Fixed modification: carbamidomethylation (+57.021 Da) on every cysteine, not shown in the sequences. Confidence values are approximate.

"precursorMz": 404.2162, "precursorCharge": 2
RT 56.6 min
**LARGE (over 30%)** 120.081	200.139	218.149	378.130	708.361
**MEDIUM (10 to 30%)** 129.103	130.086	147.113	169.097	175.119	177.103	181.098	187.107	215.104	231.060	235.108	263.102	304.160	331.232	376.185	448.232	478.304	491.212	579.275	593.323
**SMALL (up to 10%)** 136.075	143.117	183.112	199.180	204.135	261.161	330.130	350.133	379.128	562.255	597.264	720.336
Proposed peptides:
1) VDDFLAK: confident, 99%
PTMs: none | Calculated monoisotopic mass: 806.4174 Da | Mass error: +0.5 ppm | Share of listed intensity explained: 70% | Bond coverage: 6 of 6 | Neutral mass: 806.418 Da
Assignments: immonium F at 120.081, internal DDF at 378.130, y(6) at 708.361, y(2) at 218.149, y(2)-H2O at 200.139, y(1) at 147.113, y(1)-H2O at 129.103, y(5) at 593.323, a(2) at 187.107, y(4) at 478.304, internal DF at 263.102, y(3) at 331.232, y(1)-NH3 at 130.086, internal DDFL at 491.212, internal DD at 231.060, internal DF-CO at 235.108, internal DFL at 376.185, b(2) at 215.104, internal FL at 261.161, b(3) at 330.130

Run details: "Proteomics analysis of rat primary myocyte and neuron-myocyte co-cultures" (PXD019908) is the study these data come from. The sample derives from Rattus norvegicus. Recorded for this sample: material: neonatal cardiomyocyte and sympathetic neuron co-culture cells; treatment: co-culture with sympathetic stellate neurons. Enzyme: trypsin. Mass spectrometer used: Q Exactive.